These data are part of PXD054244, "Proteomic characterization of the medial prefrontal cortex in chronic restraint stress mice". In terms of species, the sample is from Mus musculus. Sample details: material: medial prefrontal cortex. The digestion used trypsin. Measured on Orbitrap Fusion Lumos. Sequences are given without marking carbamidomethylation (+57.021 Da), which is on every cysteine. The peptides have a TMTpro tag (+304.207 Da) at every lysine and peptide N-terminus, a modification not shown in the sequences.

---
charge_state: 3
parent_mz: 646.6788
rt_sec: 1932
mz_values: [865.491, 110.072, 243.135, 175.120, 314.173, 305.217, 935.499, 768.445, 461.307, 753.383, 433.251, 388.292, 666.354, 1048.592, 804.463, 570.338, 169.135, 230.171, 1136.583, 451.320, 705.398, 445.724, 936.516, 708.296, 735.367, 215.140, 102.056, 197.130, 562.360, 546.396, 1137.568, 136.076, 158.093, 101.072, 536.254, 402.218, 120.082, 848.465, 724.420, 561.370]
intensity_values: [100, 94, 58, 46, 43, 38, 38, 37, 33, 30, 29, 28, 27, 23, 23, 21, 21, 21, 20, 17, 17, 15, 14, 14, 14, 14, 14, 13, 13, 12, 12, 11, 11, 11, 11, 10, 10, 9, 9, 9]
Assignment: MTESHLMVTSQTLR (prob. 99%)
Molecular formula: C75[13C]7H141N21[15N]2O26S2
Calculated monoisotopic mass: 1937.0035 Da
Matched intensity: 40%
Organism: Mus musculus
Measured neutral mass: 1937.015 Da
Residues whose order the peaks leave open: M1-E3, T9-L13
Assignments: 175.120 [y1], 705.398 [y6], 804.463 [y7], 935.499 [y8], 1048.592 [y9], 666.354 [b3], 753.383 [b4], 445.724 [b5^2], 158.093 [y1-17], 735.367 [b4-18], 101.072 [imm Q], 102.056 [imm E], 110.072 [imm H], 305.217 [cleaved tag]